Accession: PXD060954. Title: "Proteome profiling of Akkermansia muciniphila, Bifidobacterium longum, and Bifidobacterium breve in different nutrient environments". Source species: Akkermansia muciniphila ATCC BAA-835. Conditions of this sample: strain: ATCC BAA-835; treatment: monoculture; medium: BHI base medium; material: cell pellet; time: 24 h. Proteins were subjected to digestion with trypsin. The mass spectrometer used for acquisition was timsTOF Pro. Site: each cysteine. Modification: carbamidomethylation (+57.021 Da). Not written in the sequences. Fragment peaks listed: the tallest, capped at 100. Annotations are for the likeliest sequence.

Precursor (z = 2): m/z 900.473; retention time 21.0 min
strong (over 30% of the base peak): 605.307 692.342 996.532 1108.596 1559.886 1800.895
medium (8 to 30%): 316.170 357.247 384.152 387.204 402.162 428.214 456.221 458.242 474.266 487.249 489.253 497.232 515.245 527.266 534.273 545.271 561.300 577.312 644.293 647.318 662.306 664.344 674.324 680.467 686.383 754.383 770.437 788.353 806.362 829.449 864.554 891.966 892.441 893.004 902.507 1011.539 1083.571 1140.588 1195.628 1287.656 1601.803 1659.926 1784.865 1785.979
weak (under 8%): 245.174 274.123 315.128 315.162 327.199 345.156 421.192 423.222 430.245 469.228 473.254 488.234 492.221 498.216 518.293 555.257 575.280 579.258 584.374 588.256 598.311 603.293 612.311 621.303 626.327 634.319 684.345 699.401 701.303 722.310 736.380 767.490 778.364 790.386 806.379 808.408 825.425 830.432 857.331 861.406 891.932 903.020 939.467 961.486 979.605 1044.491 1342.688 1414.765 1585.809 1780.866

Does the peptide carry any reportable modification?
None.

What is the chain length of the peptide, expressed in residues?
It contains 18 residues.

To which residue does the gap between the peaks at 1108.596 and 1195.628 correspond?
Observed 87.032, residue mass 87.032, matched to serine (S).

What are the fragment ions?
* 274.123 = int AMA
* 315.162 = int NTV
* 316.170 = b3
* 345.156 = int AMAA
* 387.204 = b4
* 421.192 = int MAAF
* 423.222 = int PPLD
* 430.245 = a5
* 458.242 = b5
* 518.293 = y5
* 577.312 = a6
* 598.311 = y12++
* 605.307 = b6
* 664.344 = a7
* 674.324 = b7-H2O
* 686.383 = y7
* 692.342 = b7
* 808.408 = y16++
* 891.966 = parent-NH3++
* 1011.539 = y10
* 1108.596 = y11
* 1195.628 = y12
* 1342.688 = y13

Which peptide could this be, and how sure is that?
LAMAAFSPPLDPAGNTVK (99%)
Looks chimeric with: AENSIFGSPEADNLLPK (2+), giving b3 315.128, y3 357.247, b4 402.162, b5 515.245, y5 584.374, y6 699.401, y7 770.437, b8 806.362, y9 996.532, y10 1083.571, y11 1140.588, y12 1287.656, y15 1601.803